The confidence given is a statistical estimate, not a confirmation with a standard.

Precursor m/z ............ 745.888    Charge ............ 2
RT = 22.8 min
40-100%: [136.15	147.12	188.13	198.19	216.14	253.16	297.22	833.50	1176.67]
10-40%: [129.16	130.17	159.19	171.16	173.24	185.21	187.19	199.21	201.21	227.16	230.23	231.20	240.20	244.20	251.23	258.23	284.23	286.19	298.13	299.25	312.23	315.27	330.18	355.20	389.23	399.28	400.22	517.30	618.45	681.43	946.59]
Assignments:
147.12 y1+ +K
389.23 y3+ +LE
517.30 y4+ +Q
618.45 y5+ +T
833.50 y8+ +SGA
946.59 y9+ +I
1176.67 y11+ +TE
216.14 b2+ +NT
315.27 b3+ +V
129.16 y1-H2O+
258.23 y2-H2O+
198.19 b2-H2O+
297.22 b3-H2O+
399.28 b4-NH3+
188.13 a2+
Plausible peptides:
- NTVTEISGATQLEK (0.99)
Calculated monoisotopic mass: 1489.7624 Da | Organism: Apis mellifera | Observed mass: 1489.761 Da | Stretches of unproven order: N1-T2, T4-E5, S7-A9, L12-E13

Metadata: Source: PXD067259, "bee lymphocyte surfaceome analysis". Origin (species): Apis mellifera. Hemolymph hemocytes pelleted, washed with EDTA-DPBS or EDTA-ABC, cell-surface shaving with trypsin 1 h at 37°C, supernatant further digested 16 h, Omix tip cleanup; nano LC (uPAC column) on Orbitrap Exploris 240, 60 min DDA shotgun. Sample details: material: hemocytes; extract: cell-surface tryptic shaving peptides. Enzyme used for proteolysis: trypsin. MS/MS on Orbitrap Exploris 240, fragmentation by HCD. Fragment tolerance: 0.5 m/z.